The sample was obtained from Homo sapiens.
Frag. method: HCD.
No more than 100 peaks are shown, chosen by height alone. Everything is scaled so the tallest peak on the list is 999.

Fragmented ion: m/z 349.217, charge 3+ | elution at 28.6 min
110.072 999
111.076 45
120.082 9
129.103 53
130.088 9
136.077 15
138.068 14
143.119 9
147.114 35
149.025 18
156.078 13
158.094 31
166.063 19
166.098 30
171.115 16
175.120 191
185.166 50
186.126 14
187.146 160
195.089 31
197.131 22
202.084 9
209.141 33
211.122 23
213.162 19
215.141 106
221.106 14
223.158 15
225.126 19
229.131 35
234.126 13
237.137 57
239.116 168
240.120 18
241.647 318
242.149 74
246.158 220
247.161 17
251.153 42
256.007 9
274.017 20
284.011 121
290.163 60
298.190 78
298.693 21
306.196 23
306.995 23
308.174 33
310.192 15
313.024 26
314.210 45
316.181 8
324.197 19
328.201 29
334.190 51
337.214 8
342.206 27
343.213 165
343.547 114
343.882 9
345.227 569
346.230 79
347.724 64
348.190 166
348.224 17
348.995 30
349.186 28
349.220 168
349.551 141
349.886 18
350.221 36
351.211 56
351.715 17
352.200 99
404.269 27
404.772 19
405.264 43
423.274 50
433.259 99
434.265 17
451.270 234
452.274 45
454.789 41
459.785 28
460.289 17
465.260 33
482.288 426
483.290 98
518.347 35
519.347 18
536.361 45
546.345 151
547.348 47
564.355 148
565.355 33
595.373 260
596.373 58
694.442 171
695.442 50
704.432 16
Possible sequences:
* HTLVLHVAR - almost certain, 99%
Monoisotopic mass: 1044.6192 Da
Matched intensity: 81%
Protein match: Protein-arginine deiminase type-4 (PADI4, Q9UM07)
Neutral mass: 1044.629 Da
Fragment assignments: 175.120 y1 +R, 246.158 y2 +A, 345.227 y3 +V, 482.288 y4 +H, 241.647 y4^2, 595.373 y5 +L, 298.190 y5^2, 694.442 y6 +V, 404.269 y7^2 +L, 454.789 y8^2 +T, 239.116 b2 +HT, 352.200 b3 +L, 451.270 b4 +V, 564.355 b5 +L, 351.211 b6^2 +H, 158.094 y1-NH3, 229.131 y2-NH3, 328.201 y3-NH3, 465.260 y4-NH3, 221.106 b2-H2O, 334.190 b3-H2O, 433.259 b4-H2O, 546.345 b5-H2O, 342.206 b6-H2O^2, 211.122 a2, 423.274 a4, 536.361 a5, 343.213 prec-H2O^3, 143.119 VA-CO internal, 171.115 VA internal, 185.166 LV-CO internal, 187.146 TL-CO internal, 197.131 TL-H2O internal, 209.141 HV-CO internal, 213.162 LV internal, 215.141 TL internal, 223.158 LH-CO internal, 237.137 HV internal, 251.153 LH internal, 308.174 HVA internal, 314.210 TLV internal, 350.221 VLH internal, 110.072 imm(H), 111.076 imm(H)+i, 240.120 b2+i, 242.149 y4^2+i, 247.161 y2+i, 298.693 y5^2+i, 343.547 prec-H2O^3+i, 343.882 prec-H2O^3+2i, 346.230 y3+i, 351.715 b6^2+i, 404.772 y7^2+i, 434.265 b4-H2O+i, 452.274 b4+i, 483.290 y4+i, 547.348 b5-H2O+i, 565.355 b5+i, 596.373 y5+i, 695.442 y6+i